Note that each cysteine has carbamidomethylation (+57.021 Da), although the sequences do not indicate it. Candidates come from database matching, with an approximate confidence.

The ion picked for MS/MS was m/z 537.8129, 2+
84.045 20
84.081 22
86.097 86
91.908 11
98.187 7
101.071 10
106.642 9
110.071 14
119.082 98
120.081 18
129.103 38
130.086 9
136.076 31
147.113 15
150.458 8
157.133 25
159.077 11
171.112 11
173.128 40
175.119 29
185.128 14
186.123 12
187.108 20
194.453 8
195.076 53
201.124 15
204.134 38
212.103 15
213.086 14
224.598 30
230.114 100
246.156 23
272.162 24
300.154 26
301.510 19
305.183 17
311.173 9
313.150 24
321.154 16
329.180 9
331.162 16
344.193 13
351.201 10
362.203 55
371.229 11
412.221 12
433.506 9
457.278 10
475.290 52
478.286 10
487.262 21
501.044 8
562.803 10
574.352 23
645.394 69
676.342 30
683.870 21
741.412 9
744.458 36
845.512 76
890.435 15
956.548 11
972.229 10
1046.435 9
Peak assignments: y1 (147.113), y2 (204.134), y3 (305.183), y4 (362.203), y5 (475.290), y6 (574.352), y7 (645.394), y8 (744.458), y9 (845.512), b2 (230.114), b3 (331.162), y1-H2O (129.103), y1-NH3 (130.086), y2-H2O (186.123), y2-NH3 (187.108), y4-H2O (344.193), y5-H2O (457.278), y10-NH3 (956.548), y10-H2O^2 (478.286), b2-H2O (212.103), b2-NH3 (213.086), b3-H2O (313.150), b4-H2O (412.221), internal GT (159.077), internal VA (171.112), internal TV-CO (173.128), internal TV (201.124), internal TVA (272.162), internal QTV-H2O (311.173), internal QTV (329.180), internal TVAV (371.229), imm(Q-NH3) (84.045), imm(K-NH3) (84.081), imm(L/I) (86.097), imm(Q) (101.071)
Candidates, best first:
* TQTVAVLGTGK	almost certain, 99%
Modified residues: none
Monoisotopic mass: 1073.6081 Da
Cleavages seen: 9 of 10
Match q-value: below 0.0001
Species: Streptomyces peucetius
Neutral mass: 1073.611 Da
Residues the ladder does not order: T1-Q2

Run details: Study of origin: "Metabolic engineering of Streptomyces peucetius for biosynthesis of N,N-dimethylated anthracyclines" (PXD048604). Organism: Streptomyces peucetius subsp. caesius. The peptides come from proteins digested with trypsin. Note that the data were acquired on Q Exactive HF with HCD fragmentation.